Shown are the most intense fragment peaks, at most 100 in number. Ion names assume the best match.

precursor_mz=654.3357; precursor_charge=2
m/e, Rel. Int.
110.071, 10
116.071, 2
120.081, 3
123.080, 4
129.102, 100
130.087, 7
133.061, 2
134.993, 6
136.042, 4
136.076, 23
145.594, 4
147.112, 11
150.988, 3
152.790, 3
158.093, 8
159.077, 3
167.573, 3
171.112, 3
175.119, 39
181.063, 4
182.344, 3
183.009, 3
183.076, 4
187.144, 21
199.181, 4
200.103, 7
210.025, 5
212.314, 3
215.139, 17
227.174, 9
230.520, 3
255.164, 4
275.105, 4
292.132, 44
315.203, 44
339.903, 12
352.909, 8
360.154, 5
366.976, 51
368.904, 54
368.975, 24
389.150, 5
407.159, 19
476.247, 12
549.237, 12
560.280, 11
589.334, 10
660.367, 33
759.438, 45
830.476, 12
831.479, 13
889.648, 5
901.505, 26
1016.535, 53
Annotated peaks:
136.04	a1
158.09	y1-NH3
171.11	AV internal
175.12	y1
275.11	b2-NH3
292.13	b2
360.15	y3-NH3
389.15	b3-H2O
407.16	b3
476.25	y4
549.24	b5
589.33	y5
660.37	y6
759.44	y7
830.48	y8
901.51	y9
1016.54	y10
Best hit: M[Dioxidation]KDAAVAIVSDR [90%]
PTMs: dioxidation on M1
Molecular formula: C53H94N16O20S
Error: +1.3 ppm
Explained intensity: 40%
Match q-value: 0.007
Precursor neutral mass: 1306.657 Da
Stretches of unproven order: M1-K2, V9-D11

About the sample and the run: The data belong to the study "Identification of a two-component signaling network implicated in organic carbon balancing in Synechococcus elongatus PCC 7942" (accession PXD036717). Source organism: Synechococcus elongatus PCC 7942 = FACHB-805. The study looks for two-component signaling proteins in Synechococcus elongatus PCC 7942 that may sense sugar or energy status, using a strain engineered to export sucrose (CscB-SPS). Proximity labeling with APEX2 fused to RpaA, CikB, ManS or NblS mapped the protein interactors of each factor against the parent strain without the fusion. The runs here are combined search outputs for each bait-versus-control comparison. Sample conditions: strain: PCC 7942; material: cells; genotype: sucrose export strain (CscB-SPS); extract: streptavidin-enriched biotinylated proteins; comparison: NblS-APEX2 bait versus parent strain without fusion. Proteins were digested with trypsin. Instrument used: Q Exactive. These are deconvoluted peaks, so an ion of higher charge, the precursor included, can appear at its 1+ m/z.